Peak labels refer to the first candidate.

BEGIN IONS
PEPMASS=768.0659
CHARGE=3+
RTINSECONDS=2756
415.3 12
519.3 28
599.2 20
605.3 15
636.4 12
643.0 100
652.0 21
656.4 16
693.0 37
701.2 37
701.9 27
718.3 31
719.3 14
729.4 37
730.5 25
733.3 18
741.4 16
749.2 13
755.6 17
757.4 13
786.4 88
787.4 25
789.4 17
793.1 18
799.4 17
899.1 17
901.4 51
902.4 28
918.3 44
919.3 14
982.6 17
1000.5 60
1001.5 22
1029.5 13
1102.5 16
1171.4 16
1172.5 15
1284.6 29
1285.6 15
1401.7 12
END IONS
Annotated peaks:
ion	m/z
b12-H2O++	643.0
y8+	786.4
y10+	1000.5
y9+	901.4
b8+	918.3
y7+	729.4
b13++	701.2
y14++	693.0
b6+	718.3
b12-H2O+	1284.6
y5+	519.3
y9+ M+1	902.4
y10+ M+1	1001.5
b12++	652.0
y16++	793.1
y18++	899.1
b7+	789.4
y10-H2O+	982.6
b10+	1102.5
b12-H2O+ M+1	1285.6
b5+	605.3
b6+ M+1	719.3
b8+ M+1	919.3
y15++	757.4
y13++	636.4
b13+	1401.7
y4-NH3+	415.3
Shortlist:
1. DFNEVIAEIASIVDGPISGEVK: very strong
Modifications: none
Theoretical neutral mass: 2301.1740 Da
Precursor mass error: +0.8 ppm
Share of listed intensity explained: 77%
Bonds covered: 12 of 21
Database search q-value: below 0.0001
Residues the ladder does not order: D1-E4, S11-I12, P16-I17, S18-K22

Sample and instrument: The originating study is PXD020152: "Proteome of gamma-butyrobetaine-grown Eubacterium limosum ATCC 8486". Source species: Eubacterium limosum. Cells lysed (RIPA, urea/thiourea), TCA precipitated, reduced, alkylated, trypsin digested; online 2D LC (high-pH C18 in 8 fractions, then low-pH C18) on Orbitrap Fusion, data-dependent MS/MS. Conditions of this sample: strain: ATCC 8486; genome: CP019962.1; material: cells; treatment: gamma-butyrobetaine as growth substrate; dose: 50 mM; medium: defined anaerobic low salt medium. Protease for the digest: trypsin. The experiment used Orbitrap Fusion as its mass spectrometer. The fragment scans are low resolution (about ±0.5 m/z).